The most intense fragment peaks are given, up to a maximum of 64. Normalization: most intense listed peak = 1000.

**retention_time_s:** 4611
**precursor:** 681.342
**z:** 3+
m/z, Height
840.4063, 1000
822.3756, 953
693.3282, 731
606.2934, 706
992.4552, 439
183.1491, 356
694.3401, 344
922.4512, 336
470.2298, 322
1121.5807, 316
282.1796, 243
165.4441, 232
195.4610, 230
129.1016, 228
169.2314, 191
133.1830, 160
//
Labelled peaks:
- y5, 606.29
- y6 +S, 693.33
- y7 +E, 822.38
- y9 +AV, 992.46
- b8, 840.41
- b11 +PLA, 1121.58
- y1-18, 129.10
- b7-17, 694.34
- int PLA, 282.18
Likeliest peptide: QELPVSGEPLAVESPM(ox)TNK
Probability: 90%
Share of listed intensity explained: 73%
Bonds covered: 6 of 18

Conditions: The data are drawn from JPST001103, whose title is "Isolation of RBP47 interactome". The origin of the sample is Arabidopsis thaliana. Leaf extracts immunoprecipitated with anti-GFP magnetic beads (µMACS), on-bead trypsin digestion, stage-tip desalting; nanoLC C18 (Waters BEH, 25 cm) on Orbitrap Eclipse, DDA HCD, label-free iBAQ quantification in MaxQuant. Experimental condition: material: leaf; extract: anti-GFP immunoprecipitate, on-bead tryptic digest. The proteins underwent trypsin digestion.